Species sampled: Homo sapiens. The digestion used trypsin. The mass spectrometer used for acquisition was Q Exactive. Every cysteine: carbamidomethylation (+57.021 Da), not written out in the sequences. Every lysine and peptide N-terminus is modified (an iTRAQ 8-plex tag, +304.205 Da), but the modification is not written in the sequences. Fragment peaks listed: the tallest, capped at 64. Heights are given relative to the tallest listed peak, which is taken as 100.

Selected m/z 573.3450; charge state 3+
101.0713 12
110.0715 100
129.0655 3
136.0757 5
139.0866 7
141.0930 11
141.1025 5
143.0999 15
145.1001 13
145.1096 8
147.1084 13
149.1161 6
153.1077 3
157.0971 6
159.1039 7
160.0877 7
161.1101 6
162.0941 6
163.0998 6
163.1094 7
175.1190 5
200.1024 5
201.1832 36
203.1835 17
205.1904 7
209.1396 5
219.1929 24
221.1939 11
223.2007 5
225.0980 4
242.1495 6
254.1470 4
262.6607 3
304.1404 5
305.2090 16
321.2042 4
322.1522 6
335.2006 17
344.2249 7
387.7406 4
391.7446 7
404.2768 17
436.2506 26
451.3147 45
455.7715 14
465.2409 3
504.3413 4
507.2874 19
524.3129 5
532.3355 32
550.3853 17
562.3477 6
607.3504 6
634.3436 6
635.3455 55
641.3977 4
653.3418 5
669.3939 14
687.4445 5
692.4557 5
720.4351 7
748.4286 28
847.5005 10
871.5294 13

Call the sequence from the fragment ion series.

Converting the precursor at m/z 573.3450 (3+) to neutral mass gives 1717.013 Da.

y series | from C-terminus | start H2O + H+ (19.018):
y1 451.3147: +432.2969 = K(+304.21)
y2 550.3853: +99.0706 = V
y3 687.4445: +137.0592 = H
y5 871.5294: +184.0849 = possibly P + S (order not shown)
MH+ exceeds the last y ion by 846.49, corresponding to an unread stretch

Stepping through the b ions from the N-terminus, beginning from a proton (1.007):
b1 436.2506: +435.2433 = M with the terminal +304.21
b2 507.2874: +71.0368 = A
b3 635.3455: +128.0581 = Q
b4 748.4286: +113.0831 = L/I
b5 847.5005: +99.0719 = V

Reading, N- to C-terminus: MAQLV[184.0849 Da]HVK (unresolved stretches are given as masses). L stands for leucine or isoleucine, which have the same mass.

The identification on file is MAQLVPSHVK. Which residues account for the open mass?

184.0849 = PS (calculated 184.085)
The whole peptide comes to 1717.017 Da, against 1717.013 measured.

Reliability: very strong, 99%
Fragment ions: 101.07 Q immonium, 110.07 H immonium, 200.10 internal-AQ, 225.10 internal-SH, 242.15 internal-QL, 304.14 internal-PSH-H2O, 305.21 intact tag, 322.15 internal-PSH, 344.22 y3^2+, 387.74 y4^2+, 436.25 b1, 451.31 y1, 507.29 b2, 550.39 y2, 607.35 a3, 635.35 b3, 687.44 y3, 720.44 a4, 748.43 b4, 847.50 b5, 871.53 y5